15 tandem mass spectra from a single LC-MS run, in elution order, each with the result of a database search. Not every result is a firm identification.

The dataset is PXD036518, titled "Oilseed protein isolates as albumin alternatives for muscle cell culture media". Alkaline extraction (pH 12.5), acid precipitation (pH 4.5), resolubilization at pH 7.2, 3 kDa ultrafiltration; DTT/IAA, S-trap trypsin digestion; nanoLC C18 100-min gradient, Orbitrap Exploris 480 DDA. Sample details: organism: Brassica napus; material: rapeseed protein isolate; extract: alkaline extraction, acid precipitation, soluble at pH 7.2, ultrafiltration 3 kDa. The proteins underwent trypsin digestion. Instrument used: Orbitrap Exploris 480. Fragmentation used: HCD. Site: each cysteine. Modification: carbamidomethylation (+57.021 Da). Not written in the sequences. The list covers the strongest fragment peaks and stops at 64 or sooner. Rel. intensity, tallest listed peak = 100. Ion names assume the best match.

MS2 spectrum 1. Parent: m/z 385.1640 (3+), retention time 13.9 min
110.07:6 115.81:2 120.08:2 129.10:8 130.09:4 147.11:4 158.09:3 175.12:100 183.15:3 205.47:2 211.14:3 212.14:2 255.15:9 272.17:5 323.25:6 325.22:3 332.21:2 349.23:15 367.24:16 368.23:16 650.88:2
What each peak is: nothing assigned
Peptide: unassigned

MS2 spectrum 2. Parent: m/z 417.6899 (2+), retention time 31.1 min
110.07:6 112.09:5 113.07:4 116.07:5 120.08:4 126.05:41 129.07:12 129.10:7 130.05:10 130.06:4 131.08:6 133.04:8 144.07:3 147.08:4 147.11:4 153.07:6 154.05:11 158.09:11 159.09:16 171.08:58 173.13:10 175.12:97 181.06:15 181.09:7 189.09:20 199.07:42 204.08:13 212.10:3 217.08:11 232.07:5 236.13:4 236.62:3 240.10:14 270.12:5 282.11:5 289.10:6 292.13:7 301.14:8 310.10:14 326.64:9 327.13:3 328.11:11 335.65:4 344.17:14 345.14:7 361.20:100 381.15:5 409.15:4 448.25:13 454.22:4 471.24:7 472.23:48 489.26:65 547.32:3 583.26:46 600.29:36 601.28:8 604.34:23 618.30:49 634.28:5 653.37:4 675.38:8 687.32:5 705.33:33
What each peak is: nothing assigned
Peptide: unidentified
Seems to contain ions of: CAGVSVSR/2 at m/z 418.21, with y1 175.12, b2 232.07, b3 289.10, y4 448.25, y5 547.32, y6 604.34, y7 675.38

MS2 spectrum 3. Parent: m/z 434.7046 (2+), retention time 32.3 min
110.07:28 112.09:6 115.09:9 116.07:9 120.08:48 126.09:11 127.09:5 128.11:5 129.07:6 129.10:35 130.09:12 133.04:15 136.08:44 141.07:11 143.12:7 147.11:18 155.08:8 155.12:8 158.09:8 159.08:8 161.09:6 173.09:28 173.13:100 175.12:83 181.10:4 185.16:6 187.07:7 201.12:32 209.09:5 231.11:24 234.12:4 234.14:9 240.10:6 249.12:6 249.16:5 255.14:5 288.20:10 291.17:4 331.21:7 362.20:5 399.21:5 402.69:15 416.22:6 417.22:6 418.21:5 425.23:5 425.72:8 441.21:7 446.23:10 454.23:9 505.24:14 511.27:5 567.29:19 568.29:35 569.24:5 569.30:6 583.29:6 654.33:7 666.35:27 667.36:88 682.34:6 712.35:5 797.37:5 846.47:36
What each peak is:
ion	m/z
y1	147.11
y2	234.14
y3	291.17
y4	454.23
y6	682.34
y7	797.37
b2	187.07
y1-H2O	129.10
y1-NH3	130.09
a2	159.08
imm(Y)	136.08
Peptide: ADLDYGSK (prob. 90%)

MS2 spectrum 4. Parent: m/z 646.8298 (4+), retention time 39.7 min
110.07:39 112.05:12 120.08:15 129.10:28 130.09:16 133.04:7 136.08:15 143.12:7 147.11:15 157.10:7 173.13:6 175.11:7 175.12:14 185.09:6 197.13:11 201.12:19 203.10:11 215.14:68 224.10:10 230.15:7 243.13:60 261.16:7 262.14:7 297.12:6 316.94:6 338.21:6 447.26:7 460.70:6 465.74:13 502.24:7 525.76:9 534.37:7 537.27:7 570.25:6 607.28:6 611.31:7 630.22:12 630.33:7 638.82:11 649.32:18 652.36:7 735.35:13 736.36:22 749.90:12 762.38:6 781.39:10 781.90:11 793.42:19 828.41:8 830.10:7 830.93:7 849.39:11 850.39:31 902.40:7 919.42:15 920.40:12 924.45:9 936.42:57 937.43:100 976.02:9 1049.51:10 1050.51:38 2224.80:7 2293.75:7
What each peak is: nothing assigned
Peptide: unknown

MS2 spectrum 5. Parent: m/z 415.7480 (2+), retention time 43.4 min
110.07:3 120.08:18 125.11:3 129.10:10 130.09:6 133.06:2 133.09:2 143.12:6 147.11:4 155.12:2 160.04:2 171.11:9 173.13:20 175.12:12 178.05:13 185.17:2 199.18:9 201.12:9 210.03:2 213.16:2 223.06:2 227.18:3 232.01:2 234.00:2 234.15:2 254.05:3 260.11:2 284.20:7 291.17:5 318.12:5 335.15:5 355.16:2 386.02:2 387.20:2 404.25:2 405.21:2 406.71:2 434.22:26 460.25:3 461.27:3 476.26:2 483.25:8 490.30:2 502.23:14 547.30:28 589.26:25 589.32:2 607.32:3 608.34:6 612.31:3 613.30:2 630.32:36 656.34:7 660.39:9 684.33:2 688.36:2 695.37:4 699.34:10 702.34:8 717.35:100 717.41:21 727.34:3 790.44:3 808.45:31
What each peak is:
ion	m/z
y1	175.12
y2	335.15
y3	434.22
y4	547.30
y5	660.39
y6	717.41
b2	171.11
b3	284.20
y2-NH3	318.12
a2	143.12
Peptide: LGLIVCR (prob. 95%)

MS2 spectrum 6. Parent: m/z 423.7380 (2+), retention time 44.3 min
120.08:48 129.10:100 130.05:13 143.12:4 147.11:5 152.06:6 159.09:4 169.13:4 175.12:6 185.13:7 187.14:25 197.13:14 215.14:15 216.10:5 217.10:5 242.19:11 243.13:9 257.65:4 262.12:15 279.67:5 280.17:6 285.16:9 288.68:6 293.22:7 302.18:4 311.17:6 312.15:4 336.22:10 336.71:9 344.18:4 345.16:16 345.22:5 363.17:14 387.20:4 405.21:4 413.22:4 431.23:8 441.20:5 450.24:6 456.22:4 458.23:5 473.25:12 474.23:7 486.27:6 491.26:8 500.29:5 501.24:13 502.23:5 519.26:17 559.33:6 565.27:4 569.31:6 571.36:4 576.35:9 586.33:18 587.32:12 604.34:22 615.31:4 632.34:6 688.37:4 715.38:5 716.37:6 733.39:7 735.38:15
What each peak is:
ion	m/z
y1	175.12
y5	604.34
b2	243.13
b3	344.18
y4-NH3	486.27
y5-H2O	586.33
y5-NH3	587.32
b4-NH3	441.20
a2	215.14
Peptide: EITNLTR (prob. 45%); IESRVDK (prob. 20%); other (prob. 35%)
More than one peptide fits the precursor and some of the fragments.

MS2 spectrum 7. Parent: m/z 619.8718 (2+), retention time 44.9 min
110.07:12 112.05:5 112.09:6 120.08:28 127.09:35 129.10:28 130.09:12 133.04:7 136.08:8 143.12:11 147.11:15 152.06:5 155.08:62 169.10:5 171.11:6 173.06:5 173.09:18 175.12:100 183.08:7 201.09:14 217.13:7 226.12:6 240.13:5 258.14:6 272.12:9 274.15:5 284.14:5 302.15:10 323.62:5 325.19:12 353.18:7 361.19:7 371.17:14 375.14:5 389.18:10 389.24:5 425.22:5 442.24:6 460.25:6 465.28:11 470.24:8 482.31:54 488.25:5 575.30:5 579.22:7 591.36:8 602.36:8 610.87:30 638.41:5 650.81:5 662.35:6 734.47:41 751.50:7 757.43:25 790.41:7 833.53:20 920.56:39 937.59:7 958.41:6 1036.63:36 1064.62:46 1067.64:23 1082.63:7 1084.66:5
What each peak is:
ion	m/z
y1	175.12
y4	482.31
y5	638.41
b6	757.43
b9	1064.62
y4-NH3	465.28
a9	1036.63
precursor-H2O++	610.87
internal SWIT	488.25
imm(R-NH3)	112.09
Peptide: ISWITRPPLR (prob. 25%); ISWTIRPPLR (prob. 10%); other (prob. 65%)
Two adjacent residues could be the other way round.

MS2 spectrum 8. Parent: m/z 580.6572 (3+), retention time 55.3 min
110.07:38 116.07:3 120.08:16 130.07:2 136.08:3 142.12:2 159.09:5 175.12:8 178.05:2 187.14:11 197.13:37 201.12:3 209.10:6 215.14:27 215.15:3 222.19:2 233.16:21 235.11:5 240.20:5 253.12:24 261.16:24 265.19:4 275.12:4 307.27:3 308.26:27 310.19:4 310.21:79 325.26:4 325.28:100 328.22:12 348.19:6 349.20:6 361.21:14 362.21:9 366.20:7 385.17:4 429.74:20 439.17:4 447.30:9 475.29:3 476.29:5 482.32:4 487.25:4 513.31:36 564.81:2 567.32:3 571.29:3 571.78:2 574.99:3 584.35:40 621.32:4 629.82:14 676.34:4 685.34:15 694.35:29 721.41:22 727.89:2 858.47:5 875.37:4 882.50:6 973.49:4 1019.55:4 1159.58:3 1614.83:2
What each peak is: nothing assigned
Peptide: no confident match

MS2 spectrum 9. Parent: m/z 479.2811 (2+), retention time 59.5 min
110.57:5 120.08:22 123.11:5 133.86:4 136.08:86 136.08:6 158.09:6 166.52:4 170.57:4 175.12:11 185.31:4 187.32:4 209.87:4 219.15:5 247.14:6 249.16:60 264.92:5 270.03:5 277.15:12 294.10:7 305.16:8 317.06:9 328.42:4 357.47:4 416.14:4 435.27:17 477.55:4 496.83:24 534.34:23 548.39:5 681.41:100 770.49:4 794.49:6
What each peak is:
ion	m/z
y1	175.12
y3	435.27
y4	534.34
y5	681.41
y6	794.49
b2	277.15
y1-NH3	158.09
y2-NH3	305.16
a2	249.16
internal FV-CO	219.15
internal FV	247.14
imm(F)	120.08
imm(Y)	136.08
Peptide: YIFVLFR (prob. 90%)

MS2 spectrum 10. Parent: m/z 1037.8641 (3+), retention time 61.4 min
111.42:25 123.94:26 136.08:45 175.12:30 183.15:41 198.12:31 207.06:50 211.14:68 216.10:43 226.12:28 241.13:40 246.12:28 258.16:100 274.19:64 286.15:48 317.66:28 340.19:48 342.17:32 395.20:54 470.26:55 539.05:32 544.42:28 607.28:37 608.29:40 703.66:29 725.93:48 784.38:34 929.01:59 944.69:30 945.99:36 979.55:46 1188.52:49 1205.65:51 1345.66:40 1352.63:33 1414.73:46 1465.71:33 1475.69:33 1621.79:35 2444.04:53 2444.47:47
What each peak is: nothing assigned
Peptide: unknown

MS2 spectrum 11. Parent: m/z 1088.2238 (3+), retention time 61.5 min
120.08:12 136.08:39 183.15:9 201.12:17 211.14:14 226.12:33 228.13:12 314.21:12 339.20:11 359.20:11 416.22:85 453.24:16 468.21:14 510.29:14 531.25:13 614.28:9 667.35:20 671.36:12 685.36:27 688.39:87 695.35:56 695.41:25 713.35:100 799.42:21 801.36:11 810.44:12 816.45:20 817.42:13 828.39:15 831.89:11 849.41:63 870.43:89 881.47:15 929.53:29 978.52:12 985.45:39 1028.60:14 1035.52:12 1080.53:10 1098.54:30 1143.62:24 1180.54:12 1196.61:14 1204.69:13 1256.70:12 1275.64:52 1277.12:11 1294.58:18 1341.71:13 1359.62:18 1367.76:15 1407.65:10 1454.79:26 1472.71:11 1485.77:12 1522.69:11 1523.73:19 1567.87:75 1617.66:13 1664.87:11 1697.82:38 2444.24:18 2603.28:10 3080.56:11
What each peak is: nothing assigned
Peptide: no confident match

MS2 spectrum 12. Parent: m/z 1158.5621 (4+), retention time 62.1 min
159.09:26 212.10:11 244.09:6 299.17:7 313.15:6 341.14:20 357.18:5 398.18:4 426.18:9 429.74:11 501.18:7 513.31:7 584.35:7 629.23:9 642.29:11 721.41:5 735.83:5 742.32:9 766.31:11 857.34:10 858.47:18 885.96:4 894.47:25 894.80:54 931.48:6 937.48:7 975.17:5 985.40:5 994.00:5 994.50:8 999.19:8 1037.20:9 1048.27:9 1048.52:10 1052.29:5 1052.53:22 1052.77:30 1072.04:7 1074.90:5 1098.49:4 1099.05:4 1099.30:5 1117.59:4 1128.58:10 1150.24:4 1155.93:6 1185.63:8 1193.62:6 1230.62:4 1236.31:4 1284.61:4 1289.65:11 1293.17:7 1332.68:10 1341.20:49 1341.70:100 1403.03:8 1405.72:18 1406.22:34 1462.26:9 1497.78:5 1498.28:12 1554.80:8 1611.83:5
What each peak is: nothing assigned
Peptide: unknown

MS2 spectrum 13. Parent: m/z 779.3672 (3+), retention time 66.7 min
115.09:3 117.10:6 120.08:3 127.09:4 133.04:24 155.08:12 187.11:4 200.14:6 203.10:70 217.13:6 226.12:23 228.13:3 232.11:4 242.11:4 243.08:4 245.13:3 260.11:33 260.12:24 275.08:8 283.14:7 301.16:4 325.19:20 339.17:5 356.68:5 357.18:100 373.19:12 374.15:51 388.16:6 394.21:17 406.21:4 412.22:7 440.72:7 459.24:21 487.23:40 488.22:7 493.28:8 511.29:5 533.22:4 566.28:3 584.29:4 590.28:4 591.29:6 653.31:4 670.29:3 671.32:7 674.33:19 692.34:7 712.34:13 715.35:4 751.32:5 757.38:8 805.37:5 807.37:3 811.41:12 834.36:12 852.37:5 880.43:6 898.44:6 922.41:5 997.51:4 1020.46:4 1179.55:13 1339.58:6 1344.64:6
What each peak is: nothing assigned
Peptide: none found

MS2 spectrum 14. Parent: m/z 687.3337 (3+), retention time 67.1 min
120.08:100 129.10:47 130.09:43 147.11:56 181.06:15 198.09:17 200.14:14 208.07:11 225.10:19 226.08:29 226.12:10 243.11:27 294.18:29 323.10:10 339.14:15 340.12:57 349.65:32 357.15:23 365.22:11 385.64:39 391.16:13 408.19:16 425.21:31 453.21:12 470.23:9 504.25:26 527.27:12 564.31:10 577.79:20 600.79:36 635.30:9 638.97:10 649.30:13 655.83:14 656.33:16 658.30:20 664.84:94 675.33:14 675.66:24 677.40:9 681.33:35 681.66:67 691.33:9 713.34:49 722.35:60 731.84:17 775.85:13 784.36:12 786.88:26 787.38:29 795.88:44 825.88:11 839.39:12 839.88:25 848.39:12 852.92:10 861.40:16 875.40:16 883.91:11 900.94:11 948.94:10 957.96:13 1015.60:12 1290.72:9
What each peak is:
ion	m/z
y1	147.11
y9++	527.27
b3	243.11
b4	357.15
y1-H2O	129.10
y1-NH3	130.09
y2-H2O	200.14
y17-NH3++	957.96
b3-H2O	225.10
b3-NH3	226.08
b4-H2O	339.14
b4-NH3	340.12
b15-H2O++	795.88
precursor-H2O+++	681.33
precursor-NH3+++	681.66
Peptide: AGNNTNSGKYKSLSWSM(ox)AK (prob. 80%); other (prob. 20%)

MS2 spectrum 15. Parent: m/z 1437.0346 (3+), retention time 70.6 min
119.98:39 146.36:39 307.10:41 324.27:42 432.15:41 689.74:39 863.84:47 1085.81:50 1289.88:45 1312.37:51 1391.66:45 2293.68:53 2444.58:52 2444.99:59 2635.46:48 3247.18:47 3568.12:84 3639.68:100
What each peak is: nothing assigned
Peptide: unidentified